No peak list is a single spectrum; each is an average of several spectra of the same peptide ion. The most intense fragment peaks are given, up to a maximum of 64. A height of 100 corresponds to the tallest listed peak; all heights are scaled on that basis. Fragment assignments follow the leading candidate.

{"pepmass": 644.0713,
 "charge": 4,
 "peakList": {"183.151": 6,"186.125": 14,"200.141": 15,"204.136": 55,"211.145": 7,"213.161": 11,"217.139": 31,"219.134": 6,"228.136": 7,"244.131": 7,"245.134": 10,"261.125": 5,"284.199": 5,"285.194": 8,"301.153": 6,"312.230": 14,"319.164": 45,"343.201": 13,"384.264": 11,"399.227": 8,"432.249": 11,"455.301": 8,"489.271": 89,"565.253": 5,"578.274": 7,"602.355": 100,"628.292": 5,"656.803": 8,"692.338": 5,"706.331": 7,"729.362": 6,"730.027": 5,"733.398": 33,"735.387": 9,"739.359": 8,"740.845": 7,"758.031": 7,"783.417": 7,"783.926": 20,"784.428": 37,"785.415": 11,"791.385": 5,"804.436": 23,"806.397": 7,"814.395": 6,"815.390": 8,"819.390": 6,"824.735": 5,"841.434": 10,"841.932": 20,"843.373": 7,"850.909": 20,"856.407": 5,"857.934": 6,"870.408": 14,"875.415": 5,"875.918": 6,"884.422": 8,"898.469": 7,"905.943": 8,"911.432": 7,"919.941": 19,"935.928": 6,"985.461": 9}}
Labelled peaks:
ion	m/z
y(2) +GK	204.136
y(3) +D	319.164
y(4) +I	432.249
y(5) +G	489.271
y(6) +L	602.355
y(7) +M	733.398
y(8) +A	804.436
b(2) +KG	186.125
b(3) +V	285.194
b(4) +V	384.264
b(5) +A	455.301
y(3)-H2O	301.153
int(ML-CO)	217.139
int(GVS)	244.131
int(ML)	245.134
int(LGI)	284.199
int(LGID)	399.227
Assignment: KGVVACSAGNHAQGVSLSCAMLGIDGK
Estimated confidence: fairly confident
Theoretical neutral mass: 2572.2560 Da
Share of listed intensity explained: 52%
Cleavages seen: 11 of 26
Protein: L-threonine dehydratase catabolic TdcB (tdcB, P0AGF6)
Organism: Escherichia coli

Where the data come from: Sample origin: Escherichia coli. Tandem mass spectra were obtained by HCD.